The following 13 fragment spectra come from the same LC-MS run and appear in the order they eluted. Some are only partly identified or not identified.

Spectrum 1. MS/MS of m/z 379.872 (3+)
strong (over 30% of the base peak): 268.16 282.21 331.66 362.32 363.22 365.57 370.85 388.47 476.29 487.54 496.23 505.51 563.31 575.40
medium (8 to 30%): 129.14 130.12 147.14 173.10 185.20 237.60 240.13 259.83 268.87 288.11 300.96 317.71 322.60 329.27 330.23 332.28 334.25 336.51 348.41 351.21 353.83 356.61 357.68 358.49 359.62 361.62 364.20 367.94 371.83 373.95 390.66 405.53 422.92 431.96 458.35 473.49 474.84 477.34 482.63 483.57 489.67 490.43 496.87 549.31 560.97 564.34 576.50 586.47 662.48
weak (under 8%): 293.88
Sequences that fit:
  (carb)-ERPHVLSEK (probable)
Molecular formula: C48H80N16O16
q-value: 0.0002
Protein: Oligopeptidase PepF (pepF, O31605)
Assigned peaks: 476.29 = y(4) | 563.31 = b(4) | 282.21 = b(4) 2+ | 363.22 = y(3) | 496.23 = b(8) 2+ | 331.66 = b(5) 2+ | 575.40 = y(5) | 388.47 = b(6) 2+ | 431.96 = b(7) 2+ | 483.57 = y(8) 2+ | 477.34 = y(4) 13C | 564.34 = b(4) 13C | 147.14 = y(1) | 130.12 = y(1)-NH3 | 129.14 = y(1)-H2O | 405.53 = y(7) 2+ | 173.10 = b(1) | 364.20 = y(3) 13C | 576.50 = y(5) 13C | 329.27 = b(2)

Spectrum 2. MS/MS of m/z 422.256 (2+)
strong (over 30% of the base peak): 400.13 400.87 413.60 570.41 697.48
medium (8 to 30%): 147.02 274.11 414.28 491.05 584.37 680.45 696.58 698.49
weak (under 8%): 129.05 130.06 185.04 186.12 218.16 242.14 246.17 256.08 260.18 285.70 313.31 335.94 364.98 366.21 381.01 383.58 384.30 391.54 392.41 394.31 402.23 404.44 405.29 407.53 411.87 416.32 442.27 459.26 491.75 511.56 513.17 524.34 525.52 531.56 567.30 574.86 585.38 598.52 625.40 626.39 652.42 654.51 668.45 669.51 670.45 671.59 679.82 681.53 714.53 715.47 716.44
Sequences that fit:
  (carb)-LREAAIK (probable)
Molecular formula: C36H66N12O11
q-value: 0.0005
Protein: Repressor Rok (rok, O34857)
Assigned peaks: 413.60 = prec-H2O 2+ | 697.48 = b(6) | 414.28 = a(3) | 584.37 = b(5) | 698.49 = b(6) 13C | 147.02 = y(1) | 680.45 = b(6)-NH3 | 402.23 = y(4) | 260.18 = y(2) | 567.30 = b(5)-NH3 | 442.27 = b(3) | 585.38 = b(5) 13C | 681.53 = b(6)-NH3 13C | 242.14 = y(2)-H2O

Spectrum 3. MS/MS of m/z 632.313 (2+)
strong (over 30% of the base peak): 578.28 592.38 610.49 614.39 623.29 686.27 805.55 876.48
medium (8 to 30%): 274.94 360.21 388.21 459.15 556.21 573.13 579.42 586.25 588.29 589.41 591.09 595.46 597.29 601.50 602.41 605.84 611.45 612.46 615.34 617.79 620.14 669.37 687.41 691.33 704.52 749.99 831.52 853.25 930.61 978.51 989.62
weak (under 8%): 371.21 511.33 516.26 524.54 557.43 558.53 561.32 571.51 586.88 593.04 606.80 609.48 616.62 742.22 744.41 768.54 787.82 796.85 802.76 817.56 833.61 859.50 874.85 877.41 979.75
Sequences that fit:
  (cam)-C(cam)GIANLPYGGGK (outside chance)
Assigned peaks: 876.48 = y(9) | 578.28 = y(6) | 623.29 = prec-H2O 2+ | 805.55 = y(8) | 686.27 = b(6) | 691.33 = y(7) | 274.94 = b(2) | 573.13 = b(5) | 388.21 = b(3) | 669.37 = b(6)-NH3 | 989.62 = y(10) | 459.15 = b(4) | 579.42 = y(6) 13C | 687.41 = b(6) 13C | 556.21 = b(5)-NH3 | 360.21 = a(3) | 877.41 = y(9) 13C | 859.50 = y(9)-NH3 | 561.32 = y(6)-NH3

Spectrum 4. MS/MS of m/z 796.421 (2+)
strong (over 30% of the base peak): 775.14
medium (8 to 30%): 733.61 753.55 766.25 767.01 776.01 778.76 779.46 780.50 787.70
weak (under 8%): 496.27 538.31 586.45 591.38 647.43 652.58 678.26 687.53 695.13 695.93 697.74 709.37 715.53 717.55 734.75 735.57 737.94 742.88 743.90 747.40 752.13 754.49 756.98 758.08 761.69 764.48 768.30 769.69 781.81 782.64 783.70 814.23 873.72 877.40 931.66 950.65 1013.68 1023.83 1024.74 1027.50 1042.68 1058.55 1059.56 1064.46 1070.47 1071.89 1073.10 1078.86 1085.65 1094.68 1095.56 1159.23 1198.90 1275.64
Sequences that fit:
  YTEQGPVGLLTDKK(carb) (favoured)
  YTEQGPVGLLTDK(carb)K (outside chance)
These differ only in where the modification sits.
Protein: FMN-dependent NADH:quinone oxidoreductase 2 (azoR2, O32224)
Assigned peaks for the first candidate: 775.14 = b(7) | 776.01 = b(7) 13C | 787.70 = prec-H2O 2+ | 1058.55 = b(10) | 1059.56 = b(10) 13C | 1013.68 = y(9) | 647.43 = y(5)

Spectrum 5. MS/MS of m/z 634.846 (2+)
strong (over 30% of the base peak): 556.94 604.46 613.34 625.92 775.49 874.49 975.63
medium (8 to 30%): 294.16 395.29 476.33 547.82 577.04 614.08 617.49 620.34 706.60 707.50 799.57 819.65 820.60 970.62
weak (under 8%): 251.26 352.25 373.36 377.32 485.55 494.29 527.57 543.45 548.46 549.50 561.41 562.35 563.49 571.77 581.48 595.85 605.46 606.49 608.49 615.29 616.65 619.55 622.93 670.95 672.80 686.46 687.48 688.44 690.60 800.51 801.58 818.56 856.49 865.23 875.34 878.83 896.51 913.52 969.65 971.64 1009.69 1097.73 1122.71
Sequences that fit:
  (carb)-LHTVSAEDLLK (probable)
Molecular formula: C55H93N15O19
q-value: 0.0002
Protein: Para-nitrobenzyl esterase (pnbA, P37967)
Assigned peaks: 625.92 = prec-H2O 2+ | 556.94 = y(10) 2+ | 975.63 = y(9) | 775.49 = y(7) | 874.49 = y(8) | 547.82 = y(10)-H2O 2+ | 617.49 = y(5) | 476.33 = b(4)-H2O | 294.16 = b(2) | 395.29 = b(3) | 688.44 = y(6) | 896.51 = b(8) | 1009.69 = b(9) | 581.48 = b(5) | 494.29 = b(4) | 1122.71 = b(10) | 377.32 = b(3)-H2O | 373.36 = y(3) | 875.34 = y(8) 13C | 856.49 = y(8)-H2O

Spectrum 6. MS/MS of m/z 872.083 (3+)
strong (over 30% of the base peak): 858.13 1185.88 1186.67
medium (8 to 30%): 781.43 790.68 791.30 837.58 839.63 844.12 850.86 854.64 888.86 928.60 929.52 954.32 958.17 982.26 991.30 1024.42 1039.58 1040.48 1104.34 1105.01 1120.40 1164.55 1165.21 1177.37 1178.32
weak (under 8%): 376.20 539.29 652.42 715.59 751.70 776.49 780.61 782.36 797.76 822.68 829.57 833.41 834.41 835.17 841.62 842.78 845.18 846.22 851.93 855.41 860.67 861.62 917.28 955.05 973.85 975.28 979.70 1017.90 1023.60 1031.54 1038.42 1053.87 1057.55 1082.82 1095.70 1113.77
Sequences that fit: unidentified

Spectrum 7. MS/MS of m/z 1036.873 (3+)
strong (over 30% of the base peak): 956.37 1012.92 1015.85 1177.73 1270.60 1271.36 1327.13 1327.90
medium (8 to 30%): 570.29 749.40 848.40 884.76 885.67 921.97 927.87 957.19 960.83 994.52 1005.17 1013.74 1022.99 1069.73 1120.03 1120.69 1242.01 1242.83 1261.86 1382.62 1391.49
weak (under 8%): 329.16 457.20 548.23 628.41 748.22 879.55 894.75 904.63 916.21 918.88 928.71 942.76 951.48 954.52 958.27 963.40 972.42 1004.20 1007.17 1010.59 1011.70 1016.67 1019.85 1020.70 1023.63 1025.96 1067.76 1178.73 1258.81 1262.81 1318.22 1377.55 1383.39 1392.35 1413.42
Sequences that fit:
  (carb)-GEVQIGEDTIIGPHTEIMNSAIGSRTVIK (uncertain)
Assigned peaks: 1270.60 = y(24) 2+ | 956.37 = y(18) 2+ | 1012.92 = y(19) 2+ | 1327.13 = y(25) 2+ | 1120.03 = y(21) 2+ | 927.87 = y(17) 2+ or y(26) 3+ | 884.76 = y(25) 3+ | 1242.01 = y(23) 2+ | 960.83 = y(27) 3+ | 570.29 = b(5) | 457.20 = b(4) | 329.16 = b(3) | 972.42 = b(9) | 1258.81 = y(12)-H2O

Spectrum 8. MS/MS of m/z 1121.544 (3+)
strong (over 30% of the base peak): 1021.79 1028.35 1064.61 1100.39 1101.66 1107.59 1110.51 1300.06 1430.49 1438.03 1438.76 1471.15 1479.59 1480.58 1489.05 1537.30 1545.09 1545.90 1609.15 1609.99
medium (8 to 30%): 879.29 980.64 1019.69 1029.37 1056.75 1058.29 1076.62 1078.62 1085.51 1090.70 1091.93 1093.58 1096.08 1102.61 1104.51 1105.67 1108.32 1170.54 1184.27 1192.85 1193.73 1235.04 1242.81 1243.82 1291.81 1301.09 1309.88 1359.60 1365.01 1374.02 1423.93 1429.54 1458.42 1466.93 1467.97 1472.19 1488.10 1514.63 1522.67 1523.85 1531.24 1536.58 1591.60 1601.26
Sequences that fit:
  (carb)-EEAQRSGMYYVNQRWLGGTLTNFETIQK (outside chance)
Assigned peaks: 1545.09 = b(26) 2+ | 1028.35 = b(16) 2+ | 1438.03 = b(24) 2+ | 1609.15 = b(27) 2+ | 1300.06 = b(22) 2+ | 1242.81 = b(21) 2+ | 1056.75 = b(17) 2+ | 879.29 = y(7) | 1531.24 = y(26) 2+ | 1488.10 = b(25) 2+ | 980.64 = y(8) | 1093.58 = y(9)

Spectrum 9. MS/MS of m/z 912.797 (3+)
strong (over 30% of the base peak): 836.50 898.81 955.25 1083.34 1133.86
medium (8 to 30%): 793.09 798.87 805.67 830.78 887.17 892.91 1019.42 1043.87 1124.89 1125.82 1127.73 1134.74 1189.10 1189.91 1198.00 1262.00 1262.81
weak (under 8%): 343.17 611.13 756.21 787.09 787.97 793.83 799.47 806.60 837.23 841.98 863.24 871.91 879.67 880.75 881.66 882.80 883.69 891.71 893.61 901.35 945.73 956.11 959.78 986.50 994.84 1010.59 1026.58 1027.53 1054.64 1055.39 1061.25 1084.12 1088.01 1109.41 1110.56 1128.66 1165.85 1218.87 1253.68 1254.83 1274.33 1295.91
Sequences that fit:
  (carb)-WLQTGAKPSDTVRNLFSSQGIMEK (probable)
Molecular formula: C119H190N34O38S
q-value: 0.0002
Protein: Small ribosomal subunit protein bS16 (rpsP, P21474)
Assigned peaks: 1133.86 = y(21) 2+ | 955.25 = y(17) 2+ | 1083.34 = y(20) 2+ | 836.50 = y(23) 3+ | 805.67 = y(14) 2+ | 1019.42 = y(18) 2+ | 793.09 = y(22)-H2O 3+ or y(22)-NH3 3+ | 1198.00 = y(22) 2+ | 1124.89 = y(21)-H2O 2+ or y(21)-NH3 2+ | 830.78 = y(23)-H2O 3+ or y(23)-NH3 3+ | 1127.73 = b(10) | 798.87 = y(22) 3+ | 1295.91 = b(23) 2+ | 1253.68 = y(11) | 1026.58 = y(9) | 799.47 = b(14) 2+ | 1165.85 = b(21) 2+ | 1054.64 = y(19) 2+ | 1128.66 = b(10) 13C | 1027.53 = y(9) 13C | 343.17 = b(2)

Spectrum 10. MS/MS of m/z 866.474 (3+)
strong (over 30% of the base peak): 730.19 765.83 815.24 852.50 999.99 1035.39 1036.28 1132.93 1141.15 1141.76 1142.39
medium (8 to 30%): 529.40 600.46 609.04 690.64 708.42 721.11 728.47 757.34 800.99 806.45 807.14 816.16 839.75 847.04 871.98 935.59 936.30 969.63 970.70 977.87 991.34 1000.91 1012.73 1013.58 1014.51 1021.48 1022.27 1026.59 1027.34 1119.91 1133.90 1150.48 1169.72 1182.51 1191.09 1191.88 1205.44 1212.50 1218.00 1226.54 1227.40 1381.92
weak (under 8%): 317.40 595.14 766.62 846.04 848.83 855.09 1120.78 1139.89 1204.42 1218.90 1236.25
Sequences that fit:
  (carb)-VRGYRIELGEIEAVIQQAPDVAK (favoured)
Assigned peaks: 1035.39 = b(18) 2+ | 815.24 = b(14) 2+ | 999.99 = b(17) 2+ | 1141.15 = b(20) 2+ | 730.19 = b(12) 2+ | 765.83 = b(13) 2+ | 529.40 = y(5) | 1191.09 = b(21) 2+ | 609.04 = b(10) 2+ | 1226.54 = b(22) 2+ | 935.59 = b(16) 2+ | 969.63 = y(9) | 600.46 = y(6) | 690.64 = b(18) 3+ | 1013.58 = b(8)-NH3 | 1381.92 = y(13) | 871.98 = b(15) 2+ | 728.47 = y(7) | 721.11 = b(12)-H2O 2+ | 1150.48 = y(21) 2+ | 970.70 = y(9) 13C | 1139.89 = y(11) | 317.40 = y(3)

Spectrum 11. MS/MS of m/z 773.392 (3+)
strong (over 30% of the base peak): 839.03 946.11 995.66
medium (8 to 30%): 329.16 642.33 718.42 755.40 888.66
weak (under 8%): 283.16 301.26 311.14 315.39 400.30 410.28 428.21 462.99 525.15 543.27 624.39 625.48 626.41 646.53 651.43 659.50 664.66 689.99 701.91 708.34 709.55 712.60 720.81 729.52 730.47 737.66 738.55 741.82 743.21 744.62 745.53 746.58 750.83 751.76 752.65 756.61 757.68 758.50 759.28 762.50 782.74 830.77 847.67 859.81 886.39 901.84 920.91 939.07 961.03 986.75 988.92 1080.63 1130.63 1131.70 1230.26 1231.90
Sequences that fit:
  (carb)-DGLVDVLQGEYNLLNREAEK (probable)
Molecular formula: C99H160N28O36
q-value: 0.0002
Protein: Aldo-keto reductase IolS (iolS, P46336)
Assigned peaks: 995.66 = y(17) 2+ | 946.11 = y(16) 2+ | 839.03 = y(14) 2+ | 718.42 = y(12) 2+ | 755.40 = b(7) | 642.33 = b(6) | 329.16 = b(3) | 888.66 = y(15) 2+ | 1080.63 = y(19) 2+ | 730.47 = b(13) 2+ | 428.21 = b(4) | 689.99 = y(11) 2+ | 543.27 = b(5) | 410.28 = b(4)-H2O | 311.14 = b(3)-H2O | 301.26 = a(3)

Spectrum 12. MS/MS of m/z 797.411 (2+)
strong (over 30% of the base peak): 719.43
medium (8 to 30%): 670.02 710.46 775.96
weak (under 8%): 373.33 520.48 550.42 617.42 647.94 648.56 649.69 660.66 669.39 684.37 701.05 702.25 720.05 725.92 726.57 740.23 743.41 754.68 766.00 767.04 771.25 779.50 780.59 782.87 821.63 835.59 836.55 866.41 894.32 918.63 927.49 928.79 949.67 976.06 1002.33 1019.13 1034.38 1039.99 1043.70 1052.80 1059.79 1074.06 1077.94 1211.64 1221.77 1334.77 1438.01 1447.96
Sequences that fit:
  (carb)-LPEDFQTAEFLLK (probable)
Molecular formula: C74H112N16O23
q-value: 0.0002
Protein: Acetyl-coenzyme A carboxylase carboxyl transferase subunit beta (accD, C0SP93)
Assigned peaks: 719.43 = y(12) 2+ | 710.46 = y(12)-H2O 2+ | 949.67 = y(8) | 520.48 = y(4)

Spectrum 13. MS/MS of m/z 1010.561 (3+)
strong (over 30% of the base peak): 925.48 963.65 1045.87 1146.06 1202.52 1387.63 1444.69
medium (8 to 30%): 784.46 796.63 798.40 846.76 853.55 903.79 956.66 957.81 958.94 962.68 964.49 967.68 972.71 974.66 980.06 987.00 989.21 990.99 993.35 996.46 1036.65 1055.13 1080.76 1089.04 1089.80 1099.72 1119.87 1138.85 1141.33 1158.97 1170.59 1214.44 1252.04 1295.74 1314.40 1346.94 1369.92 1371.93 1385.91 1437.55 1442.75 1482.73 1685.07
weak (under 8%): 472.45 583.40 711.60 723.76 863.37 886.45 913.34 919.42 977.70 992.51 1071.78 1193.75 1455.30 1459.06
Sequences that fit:
  (carb)-VNPSSVILSGVLLLEHLGWNEAADLVIK (favoured)
Assigned peaks: 925.48 = y(26) 3+ | 1387.63 = y(26) 2+ | 1202.52 = y(22) 2+ | 1146.06 = y(21) 2+ | 963.65 = y(27) 3+ | 1444.69 = y(27) 2+ | 1045.87 = y(19) 2+ | 1089.04 = y(20) 2+ | 1252.04 = y(23) 2+ | 1442.75 = b(27) 2+ | 967.68 = y(17) 2+ | 1158.97 = y(10) | 853.55 = b(8) | 972.71 = y(9) | 1385.91 = b(26) 2+ | 798.40 = y(14) 2+ | 919.42 = y(26)-H2O 3+ | 711.60 = y(7)-H2O | 472.45 = y(4)

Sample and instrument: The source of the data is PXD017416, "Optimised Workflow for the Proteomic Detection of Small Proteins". Sample from Bacillus subtilis subsp. subtilis str. 168. Sample conditions: strain: 168 trp+; material: cells; extract: Lys-C digest; method: LTQ Orbitrap Elite, CID. Fragmentation: CID. Expect fragment mass errors of up to 0.5 m/z.